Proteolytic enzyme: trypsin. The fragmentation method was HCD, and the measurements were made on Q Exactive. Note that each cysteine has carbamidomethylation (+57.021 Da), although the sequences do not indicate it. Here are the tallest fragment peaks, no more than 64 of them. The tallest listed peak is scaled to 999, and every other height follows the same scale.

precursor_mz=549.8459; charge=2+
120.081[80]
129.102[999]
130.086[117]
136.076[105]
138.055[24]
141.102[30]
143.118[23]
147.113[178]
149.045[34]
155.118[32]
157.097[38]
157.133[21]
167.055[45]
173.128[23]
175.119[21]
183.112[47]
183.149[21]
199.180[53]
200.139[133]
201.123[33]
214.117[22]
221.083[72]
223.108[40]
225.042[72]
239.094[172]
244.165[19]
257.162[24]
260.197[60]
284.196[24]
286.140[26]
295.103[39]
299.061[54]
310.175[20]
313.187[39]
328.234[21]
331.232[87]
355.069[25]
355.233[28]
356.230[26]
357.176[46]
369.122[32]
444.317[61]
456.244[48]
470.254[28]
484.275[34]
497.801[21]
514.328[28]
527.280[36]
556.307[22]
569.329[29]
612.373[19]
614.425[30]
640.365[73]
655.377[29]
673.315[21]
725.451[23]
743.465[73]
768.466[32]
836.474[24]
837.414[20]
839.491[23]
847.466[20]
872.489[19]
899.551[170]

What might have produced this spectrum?
1. AKGVEAVLAIK: secure, 99%

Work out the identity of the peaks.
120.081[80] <n/a>
129.102[999] <y1-H2O+>
130.086[117] <y1-NH3+>
136.076[105] <n/a>
138.055[24] <n/a>
141.102[30] <n/a>
143.118[23] <n/a>
147.113[178] <y1+>
149.045[34] <n/a>
155.118[32] <n/a>
157.097[38] <n/a>
157.133[21] <n/a>
167.055[45] <n/a>
173.128[23] <n/a>
175.119[21] <n/a>
183.112[47] <b2-NH3+>
183.149[21] <n/a>
199.180[53] <n/a>
200.139[133] <b2+>
201.123[33] <n/a>
214.117[22] <n/a>
221.083[72] <n/a>
223.108[40] <n/a>
225.042[72] <n/a>
239.094[172] <n/a>
244.165[19] <n/a>
257.162[24] <b3+>
260.197[60] <y2+>
284.196[24] <int AVL>
286.140[26] <int GVE>
295.103[39] <n/a>
299.061[54] <n/a>
310.175[20] <n/a>
313.187[39] <n/a>
328.234[21] <a4+>
331.232[87] <y3+>
355.069[25] <n/a>
355.233[28] <int AVLA>
356.230[26] <b4+>
357.176[46] <int GVEA>
369.122[32] <n/a>
444.317[61] <y4+>
456.244[48] <n/a>
470.254[28] <n/a>
484.275[34] <n/a>
497.801[21] <n/a>
514.328[28] <y10++>
527.280[36] <n/a>
556.307[22] <b6+>
569.329[29] <n/a>
612.373[19] <n/a>
614.425[30] <y6+>
640.365[73] <n/a>
655.377[29] <b7+>
673.315[21] <n/a>
725.451[23] <y7-H2O+>
743.465[73] <y7+>
768.466[32] <b8+>
836.474[24] <n/a>
837.414[20] <n/a>
839.491[23] <b9+>
847.466[20] <n/a>
872.489[19] <n/a>
899.551[170] <y9+>

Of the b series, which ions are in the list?
b2, b3, b4, b6, b7, b8 and b9.

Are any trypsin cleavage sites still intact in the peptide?
1, located after K2.

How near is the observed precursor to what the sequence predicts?
That is an error of -3.3 ppm, since the calculated m/z is 549.8477.